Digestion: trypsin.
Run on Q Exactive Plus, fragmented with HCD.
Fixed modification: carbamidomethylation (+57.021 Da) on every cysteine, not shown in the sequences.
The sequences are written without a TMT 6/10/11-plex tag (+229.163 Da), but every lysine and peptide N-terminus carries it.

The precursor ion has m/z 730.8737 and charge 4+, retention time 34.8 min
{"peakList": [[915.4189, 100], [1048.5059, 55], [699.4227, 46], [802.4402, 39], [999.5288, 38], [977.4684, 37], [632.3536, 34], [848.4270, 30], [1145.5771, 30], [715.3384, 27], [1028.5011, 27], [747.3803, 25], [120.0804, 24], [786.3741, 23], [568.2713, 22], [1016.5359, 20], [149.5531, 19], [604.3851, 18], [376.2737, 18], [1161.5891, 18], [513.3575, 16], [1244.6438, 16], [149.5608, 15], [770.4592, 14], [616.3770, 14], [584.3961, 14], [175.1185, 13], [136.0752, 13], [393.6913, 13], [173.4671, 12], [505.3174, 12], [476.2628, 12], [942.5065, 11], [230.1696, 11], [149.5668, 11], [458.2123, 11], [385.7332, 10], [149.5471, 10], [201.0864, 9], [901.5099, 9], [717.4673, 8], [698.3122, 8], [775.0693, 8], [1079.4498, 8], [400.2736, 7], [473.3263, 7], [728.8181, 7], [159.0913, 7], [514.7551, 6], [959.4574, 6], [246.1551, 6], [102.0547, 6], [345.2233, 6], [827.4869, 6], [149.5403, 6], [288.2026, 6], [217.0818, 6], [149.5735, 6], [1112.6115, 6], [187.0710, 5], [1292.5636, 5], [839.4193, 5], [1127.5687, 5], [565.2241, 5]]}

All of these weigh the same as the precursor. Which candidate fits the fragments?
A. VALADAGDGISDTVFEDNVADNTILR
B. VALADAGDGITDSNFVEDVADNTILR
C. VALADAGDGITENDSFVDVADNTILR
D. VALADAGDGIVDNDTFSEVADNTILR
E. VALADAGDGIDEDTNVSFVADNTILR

Answer B: VALADAGDGITDSNFVEDVADNTILR. Count the b and y ions that match: 14 for A, 17 for B, 15 for C, 14 for D and 14 for E.

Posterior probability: 99%
Marked peaks: {"immonium E": 102.0547, "immonium F": 120.0804, "y1": 175.1185, "whole tag": 230.1696, "y2": 288.2026, "b2": 400.2736, "b3": 513.3575, "b4": 584.3961, "y5": 616.3770, "b5": 699.4227, "b6": 770.4592, "y7": 802.4402, "b7": 827.4869, "y8": 901.5099, "b8": 942.5065, "b9": 999.5288, "y9": 1016.5359, "b10": 1112.6115, "y10-H2O": 1127.5687, "y10": 1145.5771, "y11": 1244.6438}